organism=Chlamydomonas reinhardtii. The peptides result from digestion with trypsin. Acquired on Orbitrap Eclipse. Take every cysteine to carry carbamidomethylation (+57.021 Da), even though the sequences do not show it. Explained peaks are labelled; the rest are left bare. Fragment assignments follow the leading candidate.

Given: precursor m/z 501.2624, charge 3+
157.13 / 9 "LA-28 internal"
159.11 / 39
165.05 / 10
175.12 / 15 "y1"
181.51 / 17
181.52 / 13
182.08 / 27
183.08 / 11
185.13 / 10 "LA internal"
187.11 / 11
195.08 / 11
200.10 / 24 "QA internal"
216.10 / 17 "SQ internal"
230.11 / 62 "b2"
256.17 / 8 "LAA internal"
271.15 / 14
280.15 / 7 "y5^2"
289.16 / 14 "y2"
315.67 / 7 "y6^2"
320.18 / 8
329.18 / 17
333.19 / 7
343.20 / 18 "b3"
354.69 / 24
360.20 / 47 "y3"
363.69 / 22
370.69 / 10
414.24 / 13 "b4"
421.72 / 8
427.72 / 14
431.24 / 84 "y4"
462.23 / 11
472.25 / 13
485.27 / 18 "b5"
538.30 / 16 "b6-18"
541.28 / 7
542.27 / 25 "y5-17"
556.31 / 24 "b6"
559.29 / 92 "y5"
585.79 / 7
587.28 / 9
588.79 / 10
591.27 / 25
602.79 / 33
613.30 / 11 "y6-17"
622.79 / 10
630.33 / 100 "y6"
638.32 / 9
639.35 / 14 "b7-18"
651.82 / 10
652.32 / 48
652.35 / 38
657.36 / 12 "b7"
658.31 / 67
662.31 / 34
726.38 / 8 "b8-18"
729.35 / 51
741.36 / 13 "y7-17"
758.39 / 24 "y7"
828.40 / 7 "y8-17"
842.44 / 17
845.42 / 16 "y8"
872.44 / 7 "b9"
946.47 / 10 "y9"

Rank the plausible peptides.
#1 TQLAAATSQAQAANR [near certain, 99%]
Likely interfering peptide: RAEETAALAEEASR (3+, m/z 501.92): 333.19 = y3, 462.23 = y4, 587.28 = b5, 591.27 = y5, 658.31 = b6, 662.31 = y6, 729.35 = b7, 842.44 = b8